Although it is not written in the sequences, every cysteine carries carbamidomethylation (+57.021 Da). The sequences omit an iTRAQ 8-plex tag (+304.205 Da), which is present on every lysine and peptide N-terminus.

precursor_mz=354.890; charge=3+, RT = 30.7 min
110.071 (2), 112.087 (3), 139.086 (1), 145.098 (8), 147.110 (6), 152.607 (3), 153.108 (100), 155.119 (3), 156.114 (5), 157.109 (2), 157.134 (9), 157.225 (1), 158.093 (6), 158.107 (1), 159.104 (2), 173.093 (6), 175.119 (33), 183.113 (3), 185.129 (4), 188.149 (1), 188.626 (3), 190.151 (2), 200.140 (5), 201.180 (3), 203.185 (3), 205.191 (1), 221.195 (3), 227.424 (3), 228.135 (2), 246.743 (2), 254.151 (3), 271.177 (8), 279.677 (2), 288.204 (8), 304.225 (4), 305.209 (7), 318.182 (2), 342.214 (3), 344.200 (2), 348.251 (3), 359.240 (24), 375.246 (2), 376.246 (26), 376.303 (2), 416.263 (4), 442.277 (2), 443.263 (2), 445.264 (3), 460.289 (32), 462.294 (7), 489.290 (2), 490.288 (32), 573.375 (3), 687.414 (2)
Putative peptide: ANITAIR
P(correct): 0.50
Not ruled out: ANLTALR (0.50)
Mass alone cannot separate the I and L versions.
Fragment assignments, assuming the first: 175.119 [y1], 460.289 [y4], 490.288 [b2], 376.246 [b1], 359.240 [y3], 157.134 [int AI-CO], 288.204 [y2], 271.177 [y2-NH3], 145.098 [int TA-CO], 462.294 [a2], 173.093 [int TA], 158.093 [y1-NH3], 200.140 [int NI-CO], 185.129 [int AI], 348.251 [a1], 342.214 [y3-NH3], 573.375 [y5], 112.087 [immonium R-NH3], 443.263 [y4-NH3], 442.277 [y4-H2O], 157.109 [y1-H2O], 228.135 [int NI], 687.414 [y6]

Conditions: organism=Capra hircus. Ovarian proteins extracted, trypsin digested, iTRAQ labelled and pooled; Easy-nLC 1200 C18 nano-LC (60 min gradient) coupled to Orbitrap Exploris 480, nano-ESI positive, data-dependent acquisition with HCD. Experimental condition: strain: Anhui white goat; material: ovary; itraq mix: prepubertal and pubertal ovaries. The peptides result from digestion with trypsin.